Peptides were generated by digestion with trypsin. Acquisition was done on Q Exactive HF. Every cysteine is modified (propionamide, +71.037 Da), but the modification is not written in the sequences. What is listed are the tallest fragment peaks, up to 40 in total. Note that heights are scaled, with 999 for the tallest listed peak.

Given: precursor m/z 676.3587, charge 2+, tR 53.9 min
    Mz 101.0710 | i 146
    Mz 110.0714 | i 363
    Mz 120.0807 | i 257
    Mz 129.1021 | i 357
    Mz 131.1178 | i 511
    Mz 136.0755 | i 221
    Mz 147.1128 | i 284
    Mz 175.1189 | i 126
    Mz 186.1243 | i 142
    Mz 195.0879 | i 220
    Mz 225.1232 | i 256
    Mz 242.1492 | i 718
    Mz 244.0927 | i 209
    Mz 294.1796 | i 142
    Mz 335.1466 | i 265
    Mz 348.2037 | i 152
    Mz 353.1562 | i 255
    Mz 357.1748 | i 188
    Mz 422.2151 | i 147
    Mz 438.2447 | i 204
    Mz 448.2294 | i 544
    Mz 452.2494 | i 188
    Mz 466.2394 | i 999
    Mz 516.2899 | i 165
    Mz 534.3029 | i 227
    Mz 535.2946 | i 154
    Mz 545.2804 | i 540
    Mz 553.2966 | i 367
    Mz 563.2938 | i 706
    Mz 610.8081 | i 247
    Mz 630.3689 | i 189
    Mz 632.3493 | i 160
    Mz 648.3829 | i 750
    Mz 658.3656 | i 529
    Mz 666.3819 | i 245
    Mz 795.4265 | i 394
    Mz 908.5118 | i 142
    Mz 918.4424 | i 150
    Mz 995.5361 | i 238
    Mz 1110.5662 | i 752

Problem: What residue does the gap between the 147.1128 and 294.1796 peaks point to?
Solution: The match is phenylalanine (F): gap 147.0668, residue mass 147.0684.

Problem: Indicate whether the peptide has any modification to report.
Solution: No.

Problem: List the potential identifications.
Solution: IQDSIEITGTFK
Certainty: 99%

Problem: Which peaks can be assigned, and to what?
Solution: 101.0710 = Q immonium; 120.0807 = F immonium; 129.1021 = y1-H2O; 147.1128 = y1; 225.1232 = b2-NH3; 242.1492 = b2; 244.0927 = internal-QD; 294.1796 = y2; 357.1748 = b3; 452.2494 = y4; 553.2966 = y5; 610.8081 = y11-H2O++; 666.3819 = y6; 795.4265 = y7; 908.5118 = y8; 995.5361 = y9; 1110.5662 = y10

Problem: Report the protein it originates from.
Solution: long-chain-fatty-acid--CoA ligase (SLC27A2, F1MQP2), residues 508 to 519.

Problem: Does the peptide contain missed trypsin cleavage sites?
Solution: Zero missed sites.

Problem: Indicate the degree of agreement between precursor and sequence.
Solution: We calculate m/z 676.3588, so the error is -0.2 ppm.

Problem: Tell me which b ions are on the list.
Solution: b2 and b3.